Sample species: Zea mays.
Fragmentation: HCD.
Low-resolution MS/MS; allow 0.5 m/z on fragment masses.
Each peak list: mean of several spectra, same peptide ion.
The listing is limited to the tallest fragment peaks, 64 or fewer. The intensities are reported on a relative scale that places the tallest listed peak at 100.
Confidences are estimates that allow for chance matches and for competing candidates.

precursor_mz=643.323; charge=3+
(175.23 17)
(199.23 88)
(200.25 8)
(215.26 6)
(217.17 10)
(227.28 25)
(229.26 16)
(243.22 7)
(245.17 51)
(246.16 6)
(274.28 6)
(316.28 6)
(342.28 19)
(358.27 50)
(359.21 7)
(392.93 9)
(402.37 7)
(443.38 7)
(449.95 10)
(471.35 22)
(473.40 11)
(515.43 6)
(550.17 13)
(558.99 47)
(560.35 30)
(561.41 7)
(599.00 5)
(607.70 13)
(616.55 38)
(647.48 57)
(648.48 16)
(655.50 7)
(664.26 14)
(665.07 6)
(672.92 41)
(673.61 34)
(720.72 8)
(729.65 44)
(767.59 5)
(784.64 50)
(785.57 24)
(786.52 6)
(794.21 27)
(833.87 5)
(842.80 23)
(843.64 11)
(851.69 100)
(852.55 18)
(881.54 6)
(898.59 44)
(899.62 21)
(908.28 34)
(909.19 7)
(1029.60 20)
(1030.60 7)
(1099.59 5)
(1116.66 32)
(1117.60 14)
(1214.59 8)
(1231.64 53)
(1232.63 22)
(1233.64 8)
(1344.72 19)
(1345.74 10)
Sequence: ILDELLDSMNHSSAQVR (confident, 99%)
Modified residues: none; Chemical formula: C80H134N24O29S; Matched intensity: 71%; Backbone bonds with an ion: 16 of 16; Residues whose order the peaks leave open: none
Fragment annotation:
851.69  y15^2
199.23  a2
647.48  y6
1231.64  y11
784.64  y7
558.99  y10^2
898.59  y8
729.65  y13^2
672.92  y12^2
616.55  y11^2
908.28  y16^2
1116.66  y10
560.35  y5
794.21  y14^2
227.28  b2
785.57  y7 iso1
1232.63  y11 iso1
471.35  b4
1029.60  y9
342.28  b3
1344.72  y12
175.23  y1
648.48  y6 iso1
1117.60  y10 iso1
473.40  y4
1345.74  y12 iso1
449.95  y8^2
392.93  y7^2
1214.59  y11-NH3
402.37  y3
561.41  y5 iso1
515.43  y9^2
274.28  y2
1099.59  y10-NH3